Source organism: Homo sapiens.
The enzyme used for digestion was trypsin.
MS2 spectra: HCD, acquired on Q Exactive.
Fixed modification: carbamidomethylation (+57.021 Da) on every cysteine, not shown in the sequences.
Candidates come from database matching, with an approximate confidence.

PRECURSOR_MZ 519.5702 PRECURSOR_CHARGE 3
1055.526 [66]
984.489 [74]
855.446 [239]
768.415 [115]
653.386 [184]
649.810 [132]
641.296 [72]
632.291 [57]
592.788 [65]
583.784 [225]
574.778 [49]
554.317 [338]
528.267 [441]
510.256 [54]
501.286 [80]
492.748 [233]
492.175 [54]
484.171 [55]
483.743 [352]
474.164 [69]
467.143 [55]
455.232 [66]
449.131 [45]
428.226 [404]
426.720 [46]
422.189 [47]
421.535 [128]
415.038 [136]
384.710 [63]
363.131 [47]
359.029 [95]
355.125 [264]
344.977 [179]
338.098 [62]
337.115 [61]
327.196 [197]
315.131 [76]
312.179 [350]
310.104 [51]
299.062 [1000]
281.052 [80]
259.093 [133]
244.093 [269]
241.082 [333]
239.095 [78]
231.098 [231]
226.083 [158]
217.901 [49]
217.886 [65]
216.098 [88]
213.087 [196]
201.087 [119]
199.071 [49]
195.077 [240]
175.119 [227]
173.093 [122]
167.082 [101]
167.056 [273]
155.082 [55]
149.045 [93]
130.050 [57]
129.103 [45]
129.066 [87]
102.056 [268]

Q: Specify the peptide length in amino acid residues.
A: 12 residues in total.

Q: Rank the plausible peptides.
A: EENEAESDVK[GG]HR
Est. probability: 99%

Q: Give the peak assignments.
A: 175.119 -> y1; 312.179 -> y2; 554.317 -> y3; 653.386 -> y4; 327.196 -> y4^2; 768.415 -> y5; 384.710 -> y5^2; 855.446 -> y6; 428.226 -> y6^2; 984.489 -> y7; 492.748 -> y7^2; 1055.526 -> y8; 528.267 -> y8^2; 592.788 -> y9^2; 649.810 -> y10^2; 259.093 -> b2; 483.743 -> y7-H2O^2; 583.784 -> y9-H2O^2; 641.296 -> y10-NH3^2; 241.082 -> b2-H2O; 355.125 -> b3-H2O; 484.171 -> b4-H2O; 102.056 -> a1; 231.098 -> a2; 173.093 -> internal EA-CO; 201.087 -> internal EA; 216.098 -> internal EN-CO; 226.083 -> internal EN-H2O; 244.093 -> internal EN; 315.131 -> internal NEA

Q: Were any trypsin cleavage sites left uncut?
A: Count: 0.

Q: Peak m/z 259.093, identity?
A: m/z 259.093 corresponds to b2, i.e. the first 2 residues (EE), charge 1+.

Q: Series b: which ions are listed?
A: b2.

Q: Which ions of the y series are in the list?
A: y1, y2, y3, y4, y5, y6, y7, y8, y9 and y10.